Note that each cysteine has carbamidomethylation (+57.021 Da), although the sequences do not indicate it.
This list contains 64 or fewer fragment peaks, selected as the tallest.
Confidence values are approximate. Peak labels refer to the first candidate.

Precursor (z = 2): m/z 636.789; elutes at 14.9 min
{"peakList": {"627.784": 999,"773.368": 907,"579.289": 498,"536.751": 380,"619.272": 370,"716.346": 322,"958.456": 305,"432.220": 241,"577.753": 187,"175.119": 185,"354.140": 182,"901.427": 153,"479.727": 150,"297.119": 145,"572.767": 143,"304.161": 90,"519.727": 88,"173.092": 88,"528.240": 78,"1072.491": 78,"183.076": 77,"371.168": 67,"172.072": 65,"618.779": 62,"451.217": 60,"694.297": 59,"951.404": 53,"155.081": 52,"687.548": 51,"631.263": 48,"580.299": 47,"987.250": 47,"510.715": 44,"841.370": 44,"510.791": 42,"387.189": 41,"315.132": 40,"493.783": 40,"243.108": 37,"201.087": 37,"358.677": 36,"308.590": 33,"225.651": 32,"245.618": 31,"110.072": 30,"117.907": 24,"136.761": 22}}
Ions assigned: 175.119 -> y1, 304.161 -> y2, 432.220 -> y3, 579.289 -> y4, 716.346 -> y5, 358.677 -> y5++, 773.368 -> y6, 387.189 -> y6++, 901.427 -> y7, 451.217 -> y7++, 958.456 -> y8, 479.727 -> y8++, 1072.491 -> y9, 536.751 -> y9++, 201.087 -> b2, 315.132 -> b3, 694.297 -> b7, 528.240 -> y9-NH3++, 183.076 -> b2-H2O, 297.119 -> b3-H2O, 354.140 -> b4-H2O, 951.404 -> b9-H2O, 173.092 -> a2, 627.784 -> precursor-H2O++, 172.072 -> internal NG, 243.108 -> internal ANG, 371.168 -> internal ANGQ, 110.072 -> imm H
Rank 1: EANGQGHFQER
Conf.: confident
PTMs: none
Share of listed intensity explained: 79%
Bonds covered: 9 of 10
Neutral mass: 1271.563 Da
Order not fixed by the main ion series: E1-A2

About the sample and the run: Organism of origin: Homo sapiens. Digestion protease: trypsin. Fragmentation = HCD.